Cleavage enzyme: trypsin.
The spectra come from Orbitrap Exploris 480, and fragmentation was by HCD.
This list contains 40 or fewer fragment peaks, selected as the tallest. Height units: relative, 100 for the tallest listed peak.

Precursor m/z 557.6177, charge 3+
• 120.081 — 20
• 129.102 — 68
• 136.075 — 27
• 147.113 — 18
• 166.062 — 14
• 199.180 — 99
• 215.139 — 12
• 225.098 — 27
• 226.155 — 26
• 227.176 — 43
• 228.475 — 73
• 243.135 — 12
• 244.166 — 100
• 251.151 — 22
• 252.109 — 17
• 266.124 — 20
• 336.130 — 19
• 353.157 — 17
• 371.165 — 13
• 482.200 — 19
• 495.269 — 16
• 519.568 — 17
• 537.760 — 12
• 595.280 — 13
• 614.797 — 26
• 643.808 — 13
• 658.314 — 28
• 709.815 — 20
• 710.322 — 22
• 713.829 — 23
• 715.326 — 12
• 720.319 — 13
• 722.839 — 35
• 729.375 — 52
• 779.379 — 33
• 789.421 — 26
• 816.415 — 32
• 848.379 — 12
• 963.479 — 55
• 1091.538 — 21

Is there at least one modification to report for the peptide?
No, nothing to report.

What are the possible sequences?
ILESHQFSPHNHPK (firm)

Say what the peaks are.
| m/z | ion |
|---|---|
| 147.113 | y(1) |
| 244.166 | y(2) |
| 495.269 | y(4) |
| 729.375 | y(6) |
| 816.415 | y(7) |
| 963.479 | y(8) |
| 1091.538 | y(9) |
| 614.797 | y(10)^2 |
| 658.314 | y(11)^2 |
| 722.839 | y(12)^2 |
| 779.379 | y(13)^2 |
| 227.176 | b(2) |
| 129.102 | y(1)-18 |
| 226.155 | y(2)-18 |
| 537.760 | y(9)-17^2 |
| 713.829 | y(12)-18^2 |
| 199.180 | a(2) |
| 215.139 | internal LE-28 |
| 225.098 | internal SH |
| 243.135 | internal LE |
| 252.109 | internal HN |
| 266.124 | internal HQ |
| 353.157 | internal SHQ |
| 482.200 | internal ESHQ |
| 120.081 | imm F |

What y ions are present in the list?
y1, y2, y4, y6, y7, y8, y9, y10, y11, y12 and y13.